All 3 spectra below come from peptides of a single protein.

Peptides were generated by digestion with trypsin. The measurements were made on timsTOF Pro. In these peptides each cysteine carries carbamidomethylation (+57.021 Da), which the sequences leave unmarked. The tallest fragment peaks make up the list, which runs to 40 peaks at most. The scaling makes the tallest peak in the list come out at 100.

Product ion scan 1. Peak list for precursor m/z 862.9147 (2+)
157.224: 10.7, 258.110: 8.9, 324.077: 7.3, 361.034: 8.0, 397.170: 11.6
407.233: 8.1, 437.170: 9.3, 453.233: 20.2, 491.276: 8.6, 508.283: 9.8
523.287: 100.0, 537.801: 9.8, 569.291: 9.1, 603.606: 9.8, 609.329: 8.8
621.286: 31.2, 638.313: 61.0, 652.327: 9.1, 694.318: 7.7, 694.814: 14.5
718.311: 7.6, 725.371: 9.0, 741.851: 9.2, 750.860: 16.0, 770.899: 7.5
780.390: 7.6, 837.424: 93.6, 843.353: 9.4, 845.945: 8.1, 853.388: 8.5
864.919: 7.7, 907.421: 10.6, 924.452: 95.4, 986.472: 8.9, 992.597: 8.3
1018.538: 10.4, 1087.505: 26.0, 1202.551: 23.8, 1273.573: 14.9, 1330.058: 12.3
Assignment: [Gln->pyro-Glu]-QILNADYSGGNTYLGR
Confidence: 99%
Other contenders: none
Peak annotations: 508.28 [y4]; 523.29 [b5]; 609.33 [y5]; 621.29 [b6-NH3]; 638.31 [b6]; 694.32 [y13²⁺]; 741.85 [y14-H2O²⁺]; 750.86 [y14²⁺]; 780.39 [y7]; 837.42 [y8]; 907.42 [y9-NH3]; 924.45 [y9]; 1087.51 [y10]; 1202.55 [y11]; 1273.57 [y12]

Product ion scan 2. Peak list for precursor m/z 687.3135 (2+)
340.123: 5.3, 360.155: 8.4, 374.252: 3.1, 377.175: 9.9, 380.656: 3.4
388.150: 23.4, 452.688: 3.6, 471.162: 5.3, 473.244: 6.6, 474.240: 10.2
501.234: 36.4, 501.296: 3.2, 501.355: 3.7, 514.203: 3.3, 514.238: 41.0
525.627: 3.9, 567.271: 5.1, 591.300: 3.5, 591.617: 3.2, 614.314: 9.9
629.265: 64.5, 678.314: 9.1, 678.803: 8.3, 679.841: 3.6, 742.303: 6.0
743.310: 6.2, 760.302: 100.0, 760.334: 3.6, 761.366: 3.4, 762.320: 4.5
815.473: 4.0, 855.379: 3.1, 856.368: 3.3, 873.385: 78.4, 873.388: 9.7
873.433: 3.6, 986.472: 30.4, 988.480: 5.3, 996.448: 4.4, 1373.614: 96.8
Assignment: [Gln->pyro-Glu]-QEFLLMDHSDR
Confidence: 99%
Other contenders: none
Peak annotations: 340.12 [int. DHS]; 360.16 [a3]; 377.18 [y3]; 380.66 [y6²⁺]; 388.15 [b3]; 471.16 [int. MDHS]; 473.24 [int. LLMD]; 501.23 [b4]; 514.24 [y4]; 567.27 [y9²⁺]; 614.31 [b5]; 629.27 [y5]; 678.31 [p-H2O²⁺]; 678.80 [p-NH3²⁺]; 760.30 [y6]; 855.38 [y7-H2O]; 856.37 [y7-NH3]; 873.39 [y7]; 986.47 [y8]; 1373.61 [p]

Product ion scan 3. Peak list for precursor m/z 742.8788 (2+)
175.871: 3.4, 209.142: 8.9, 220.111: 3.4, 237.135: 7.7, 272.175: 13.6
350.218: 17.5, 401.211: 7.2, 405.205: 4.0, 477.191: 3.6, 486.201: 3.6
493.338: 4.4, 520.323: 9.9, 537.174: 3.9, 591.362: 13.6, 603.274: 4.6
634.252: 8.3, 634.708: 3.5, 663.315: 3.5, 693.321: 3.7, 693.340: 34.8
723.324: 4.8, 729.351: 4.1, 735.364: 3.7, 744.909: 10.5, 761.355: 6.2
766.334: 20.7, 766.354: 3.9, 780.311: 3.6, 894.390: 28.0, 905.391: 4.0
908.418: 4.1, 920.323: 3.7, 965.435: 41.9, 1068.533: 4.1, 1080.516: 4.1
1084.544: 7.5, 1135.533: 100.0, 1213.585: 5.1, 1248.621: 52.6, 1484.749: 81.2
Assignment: VHIGLAQYSDEPR
Confidence: 99%
Other contenders: none
Peak annotations: 209.14 [a2]; 237.14 [b2]; 272.18 [y2]; 350.22 [b3]; 401.21 [y3]; 520.32 [b5]; 591.36 [b6]; 603.27 [y5]; 693.34 [y12²⁺]; 766.33 [y6]; 894.39 [y7]; 965.44 [y8]; 1084.54 [b10]; 1135.53 [y10]; 1213.59 [b11]; 1248.62 [y11]; 1484.75 [p]

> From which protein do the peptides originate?
VWFA domain-containing protein (A0A8C9XHF1, Sander lucioperca).

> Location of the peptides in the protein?
VHIGLAQYSDEPR (71-83), QEFLLMDHSDR (84-94), QILNADYSGGNTYLGR (1249-1264).

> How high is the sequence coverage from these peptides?
40 out of 1368 residues (3%).